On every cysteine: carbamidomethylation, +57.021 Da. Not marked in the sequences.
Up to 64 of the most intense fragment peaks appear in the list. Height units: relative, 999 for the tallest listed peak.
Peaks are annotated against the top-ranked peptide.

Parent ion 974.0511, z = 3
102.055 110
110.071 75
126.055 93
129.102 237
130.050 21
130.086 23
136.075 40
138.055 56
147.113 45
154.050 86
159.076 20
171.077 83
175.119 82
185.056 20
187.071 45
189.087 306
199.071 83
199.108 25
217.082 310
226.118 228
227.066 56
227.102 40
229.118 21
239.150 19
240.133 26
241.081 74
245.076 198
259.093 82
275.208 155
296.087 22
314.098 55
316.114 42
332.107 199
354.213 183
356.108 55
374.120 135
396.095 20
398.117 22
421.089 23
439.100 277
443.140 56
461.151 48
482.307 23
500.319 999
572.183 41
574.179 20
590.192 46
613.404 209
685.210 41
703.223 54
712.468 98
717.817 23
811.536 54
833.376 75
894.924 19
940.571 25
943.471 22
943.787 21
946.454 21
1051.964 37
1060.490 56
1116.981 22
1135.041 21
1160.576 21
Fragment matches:
* 500.319 = y4+
* 217.082 = b2+
* 189.087 = a2+
* 129.102 = y1-H2O+
* 226.118 = PQ internal
* 613.404 = y5+
* 332.107 = b3+
* 245.076 = ED internal
* 354.213 = PQK internal
* 275.208 = y2+
* 374.120 = EDE internal
* 102.055 = immonium E
* 712.468 = y6+
* 199.071 = b2-H2O+
* 259.093 = EE internal
* 241.081 = EE-H2O internal
* 443.140 = b4-H2O+
* 227.066 = ED-H2O internal
* 356.108 = EDE-H2O internal
* 314.098 = b3-H2O+
* 811.536 = y7+
* 703.223 = b6-H2O+
* 461.151 = b4+
* 590.192 = b5+
* 147.113 = y1+
* 187.071 = GE internal
* 316.114 = GEE internal
* 572.183 = b5-H2O+
* 940.571 = y8+
* 130.086 = y1-NH3+
* 482.307 = y4-H2O+
* 1116.981 = y20-H3PO4++
* 229.118 = EV internal
* 159.076 = GE-CO internal
* 894.924 = y16++
Likeliest peptide: SEDEEMS[Phospho]EDEEDDSSGEEVVIPQKK - about even / SEDEEMSEDEEDDS[Phospho]SGEEVVIPQKK - less likely / SEDEEMSEDEEDDSS[Phospho]GEEVVIPQKK - less likely
Protein match: Nucleolin (NCL, P19338) | Location: 28-52 | Precursor neutral mass: 2919.131 Da

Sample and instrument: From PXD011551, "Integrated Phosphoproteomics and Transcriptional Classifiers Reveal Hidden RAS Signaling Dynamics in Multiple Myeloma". Material from Homo sapiens was analysed. Sample details: health: multiple myeloma; strain: AMO-1; extract: phosphopeptide enrichment (Fe3+-IMAC). Enzyme: trypsin. Data were collected with HCD fragmentation on Q Exactive Plus.